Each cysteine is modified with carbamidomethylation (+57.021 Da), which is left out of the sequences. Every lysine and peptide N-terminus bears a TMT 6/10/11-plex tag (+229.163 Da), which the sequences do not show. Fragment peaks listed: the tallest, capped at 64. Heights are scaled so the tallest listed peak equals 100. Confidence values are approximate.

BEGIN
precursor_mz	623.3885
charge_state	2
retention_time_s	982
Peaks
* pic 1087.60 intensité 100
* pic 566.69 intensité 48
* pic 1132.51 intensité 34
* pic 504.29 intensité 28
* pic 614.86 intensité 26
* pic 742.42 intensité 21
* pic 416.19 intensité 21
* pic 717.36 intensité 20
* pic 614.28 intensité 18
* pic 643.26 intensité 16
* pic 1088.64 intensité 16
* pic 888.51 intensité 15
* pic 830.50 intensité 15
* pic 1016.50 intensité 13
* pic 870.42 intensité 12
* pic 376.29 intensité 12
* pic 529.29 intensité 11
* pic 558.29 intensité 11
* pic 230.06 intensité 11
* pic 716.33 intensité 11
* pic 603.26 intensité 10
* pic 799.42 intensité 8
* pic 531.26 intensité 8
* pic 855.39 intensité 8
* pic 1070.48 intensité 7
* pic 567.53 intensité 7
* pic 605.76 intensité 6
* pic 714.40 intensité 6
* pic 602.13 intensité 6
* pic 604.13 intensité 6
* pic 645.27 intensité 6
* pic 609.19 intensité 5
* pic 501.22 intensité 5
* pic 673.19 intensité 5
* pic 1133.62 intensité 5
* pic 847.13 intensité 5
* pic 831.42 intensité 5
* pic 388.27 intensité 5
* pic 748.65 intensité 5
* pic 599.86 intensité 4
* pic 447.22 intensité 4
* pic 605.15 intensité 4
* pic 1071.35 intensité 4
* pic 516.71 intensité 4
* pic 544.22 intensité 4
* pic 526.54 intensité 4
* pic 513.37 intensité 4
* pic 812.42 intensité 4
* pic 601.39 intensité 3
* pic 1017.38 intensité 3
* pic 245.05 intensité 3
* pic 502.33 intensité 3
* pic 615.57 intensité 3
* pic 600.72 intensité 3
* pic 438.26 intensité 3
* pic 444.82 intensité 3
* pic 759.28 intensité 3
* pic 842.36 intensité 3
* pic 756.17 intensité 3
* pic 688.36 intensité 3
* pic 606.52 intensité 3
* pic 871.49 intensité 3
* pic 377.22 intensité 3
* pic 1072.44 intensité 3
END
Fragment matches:
y1: 376.29
y2: 447.22
y3: 504.29
y4: 603.26
y5: 717.36
y6: 830.50
b2: 416.19
b3: 529.29
b4: 643.26
b5: 742.42
b6: 799.42
b7: 870.42
a2: 388.27
a3: 501.22
a5: 714.40
precursor-H2O++: 614.28
y1 isotope: 377.22
y6 isotope: 831.42
b7 isotope: 871.49
First choice: GEINVGAK
P(correct): 99%
Mods: only the fixed ones; Chemical formula: C49[13C]8H98N12[15N]2O16; Error: +10.4 ppm; Bonds covered: 6 of 7

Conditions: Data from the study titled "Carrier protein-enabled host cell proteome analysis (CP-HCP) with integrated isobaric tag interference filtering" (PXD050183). The analysed material came from Escherichia coli. Conditions of this sample: strain: DH5-alpha; material: cell lysate digest; medium: LB broth. The proteins underwent trypsin digestion. Setup: Orbitrap Fusion, CID. Expect fragment mass errors of up to 0.5 m/z.